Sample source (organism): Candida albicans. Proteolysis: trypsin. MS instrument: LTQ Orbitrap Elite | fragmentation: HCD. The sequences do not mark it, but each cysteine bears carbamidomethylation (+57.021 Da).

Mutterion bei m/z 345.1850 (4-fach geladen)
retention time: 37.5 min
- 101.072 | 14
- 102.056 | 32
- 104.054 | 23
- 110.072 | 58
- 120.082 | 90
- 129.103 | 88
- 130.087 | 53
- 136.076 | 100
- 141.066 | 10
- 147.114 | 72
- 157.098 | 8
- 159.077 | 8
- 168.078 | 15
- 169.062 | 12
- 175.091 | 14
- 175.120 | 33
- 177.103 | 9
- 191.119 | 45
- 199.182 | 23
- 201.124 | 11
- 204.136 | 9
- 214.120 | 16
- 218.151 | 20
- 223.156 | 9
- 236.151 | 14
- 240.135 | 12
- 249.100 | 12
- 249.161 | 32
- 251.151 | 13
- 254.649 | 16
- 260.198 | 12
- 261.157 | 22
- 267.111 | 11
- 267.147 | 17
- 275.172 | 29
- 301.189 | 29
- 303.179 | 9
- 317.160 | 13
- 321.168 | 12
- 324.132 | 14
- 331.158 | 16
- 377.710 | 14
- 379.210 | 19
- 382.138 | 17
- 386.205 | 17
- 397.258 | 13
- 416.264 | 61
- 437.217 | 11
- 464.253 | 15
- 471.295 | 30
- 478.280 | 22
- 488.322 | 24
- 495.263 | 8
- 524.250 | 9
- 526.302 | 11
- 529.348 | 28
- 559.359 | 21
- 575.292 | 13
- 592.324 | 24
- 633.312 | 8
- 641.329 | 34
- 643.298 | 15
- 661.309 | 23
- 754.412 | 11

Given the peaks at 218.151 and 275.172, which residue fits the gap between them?
The distance between the peaks is 57.021, which fits the residue mass of glycine (G), 57.021.

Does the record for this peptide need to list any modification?
No.

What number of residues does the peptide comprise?
It has 13 residues.

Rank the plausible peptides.
1. DAHISHIISEGAK | high

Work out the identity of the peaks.
- Imm-E, 102.06
- Imm-H, 110.07
- y1-H2O, 129.10
- y1-NH3, 130.09
- y1, 147.11
- a2, 159.08
- b2-H2O, 169.06
- y2-NH3, 201.12
- y2, 218.15
- y3, 275.17
- b3, 324.13
- b6²⁺, 331.16
- y4-H2O, 386.21
- b4, 437.22
- b5, 524.25
- a6, 633.31
- b6-H2O, 643.30
- b6, 661.31

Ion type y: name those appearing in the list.
y1, y2 and y3.